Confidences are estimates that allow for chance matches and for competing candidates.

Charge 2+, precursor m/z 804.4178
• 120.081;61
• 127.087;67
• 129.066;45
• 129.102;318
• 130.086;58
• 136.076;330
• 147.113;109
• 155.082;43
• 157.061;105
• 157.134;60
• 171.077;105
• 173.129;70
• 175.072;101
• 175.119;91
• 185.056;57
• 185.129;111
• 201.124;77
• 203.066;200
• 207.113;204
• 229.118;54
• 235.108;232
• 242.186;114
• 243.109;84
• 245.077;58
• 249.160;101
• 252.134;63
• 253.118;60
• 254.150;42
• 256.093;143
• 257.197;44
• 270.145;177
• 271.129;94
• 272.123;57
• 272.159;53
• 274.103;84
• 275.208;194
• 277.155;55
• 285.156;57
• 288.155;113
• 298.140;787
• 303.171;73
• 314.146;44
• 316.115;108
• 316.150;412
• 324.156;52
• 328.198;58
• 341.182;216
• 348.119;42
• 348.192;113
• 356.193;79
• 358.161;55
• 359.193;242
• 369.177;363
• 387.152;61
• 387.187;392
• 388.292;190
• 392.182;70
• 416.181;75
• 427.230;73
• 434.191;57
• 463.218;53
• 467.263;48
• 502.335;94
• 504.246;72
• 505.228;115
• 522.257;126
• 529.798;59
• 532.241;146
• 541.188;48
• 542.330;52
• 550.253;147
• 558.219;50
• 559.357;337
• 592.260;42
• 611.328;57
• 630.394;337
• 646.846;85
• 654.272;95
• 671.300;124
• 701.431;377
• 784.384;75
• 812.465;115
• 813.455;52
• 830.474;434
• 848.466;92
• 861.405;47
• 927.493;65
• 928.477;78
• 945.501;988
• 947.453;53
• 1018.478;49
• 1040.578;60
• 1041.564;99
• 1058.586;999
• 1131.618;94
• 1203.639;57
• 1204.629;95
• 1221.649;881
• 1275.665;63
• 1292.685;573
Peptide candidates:
1. N[+0.9840]SIAYLDEAAGNLKK: 0.99
Molecular formula: C70H114N18O25
Bonds covered: 13 of 14
Source protein: Collagen alpha-1(II) chain (COL2A1, P02458)
Position in protein: 1395-1409
Taxon: Homo sapiens
Measured neutral mass: 1606.821 Da
Order not shown by the fragments: N1-S2
What each peak is:
* 129.066 = AG internal
* 129.102 = y1-H2O
* 130.086 = y1-NH3
* 136.076 = immonium Y
* 147.113 = y1
* 157.134 = IA-CO internal
* 173.129 = SI-CO internal
* 175.072 = a2
* 185.056 = b2-H2O
* 185.129 = IA internal
* 201.124 = SI internal
* 203.066 = b2
* 207.113 = AY-CO internal
* 229.118 = LD internal
* 235.108 = AY internal
* 242.186 = LK internal
* 243.109 = AGN internal
* 245.077 = DE internal
* 249.160 = YL-CO internal
* 254.150 = SIA-H2O internal
* 257.197 = y2-H2O
* 272.123 = EAA internal
* 272.159 = SIA internal
* 275.208 = y2
* 277.155 = YL internal
* 285.156 = GNL internal
* 288.155 = a3
* 298.140 = b3-H2O
* 314.146 = AAGN internal
* 316.115 = DEA internal
* 316.150 = b3
* 348.192 = IAY internal
* 356.193 = AGNL internal
* 358.161 = LDE internal
* 359.193 = a4
* 369.177 = b4-H2O
* 387.152 = DEAA internal
* 387.187 = b4
* 388.292 = y3
* 392.182 = YLD internal
* 463.218 = AYLD internal
* 502.335 = y4
* 522.257 = a5
* 529.798 = y10(2+)
* 532.241 = b5-H2O
* 542.330 = y5-NH3
* 550.253 = b5
* 559.357 = y5
* 611.328 = y11(2+)
* 630.394 = y6
* 646.846 = y12(2+)
* 701.431 = y7
* 812.465 = y8-H2O
* 813.455 = y8-NH3
* 830.474 = y8
* 927.493 = y9-H2O
* 928.477 = y9-NH3
* 945.501 = y9
* 1040.578 = y10-H2O
* 1041.564 = y10-NH3
* 1058.586 = y10
* 1203.639 = y11-H2O
* 1204.629 = y11-NH3
* 1221.649 = y11
* 1275.665 = y12-NH3
* 1292.685 = y12

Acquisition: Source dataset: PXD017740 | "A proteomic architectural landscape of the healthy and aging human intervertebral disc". This sample is of Homo sapiens origin. Conditions of this sample: material: intervertebral disc; extract: 4M guanidine hydrochloride extract, tryptic peptides; fraction: high pH reversed-phase fraction 2. Digestion was done with trypsin. Precursors were fragmented using HCD; instrument: Orbitrap Fusion Lumos.